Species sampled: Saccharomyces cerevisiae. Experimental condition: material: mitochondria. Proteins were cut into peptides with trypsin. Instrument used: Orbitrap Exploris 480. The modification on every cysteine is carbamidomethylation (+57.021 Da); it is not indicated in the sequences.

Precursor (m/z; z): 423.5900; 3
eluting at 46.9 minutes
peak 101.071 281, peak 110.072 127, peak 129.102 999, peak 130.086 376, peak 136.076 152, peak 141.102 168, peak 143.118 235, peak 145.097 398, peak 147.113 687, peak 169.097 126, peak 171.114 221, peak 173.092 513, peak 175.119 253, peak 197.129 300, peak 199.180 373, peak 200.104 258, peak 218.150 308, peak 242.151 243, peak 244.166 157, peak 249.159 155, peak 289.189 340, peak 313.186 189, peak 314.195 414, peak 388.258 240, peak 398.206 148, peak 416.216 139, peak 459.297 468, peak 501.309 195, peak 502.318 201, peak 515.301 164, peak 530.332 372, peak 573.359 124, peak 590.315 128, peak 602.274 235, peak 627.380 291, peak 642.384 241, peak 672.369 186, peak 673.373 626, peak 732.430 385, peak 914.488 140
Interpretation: IIKGETPAAVAAK
How sure: 0.99
Chemical formula: C57H101N15O17; Precursor mass error: -1.4 ppm; Explained intensity: 60%; Bonds covered: 8 of 12; Protein match: Mitochondrial pyruvate carrier 3 (MPC3, P53311); Location: 114-126; Protein's organism: Saccharomyces cerevisiae; Observed mass: 1267.748 Da; Residues whose order the peaks leave open: I1-K3, G4-T6
Matched peaks:
y(1)-H2O	129.102
y(1)-NH3	130.086
internal PA-CO	141.102
internal AV-CO	143.118
y(3)^2	145.097
y(1)	147.113
internal PA	169.097
internal AV	171.114
a(2)	199.180
y(2)	218.150
internal AAV	242.151
y(3)	289.189
b(6)-NH3^2	313.186
y(7)^2	314.195
y(4)	388.258
internal KGET	416.216
y(5)	459.297
y(6)	530.332
y(7)	627.380
b(6)	642.384
y(10)	914.488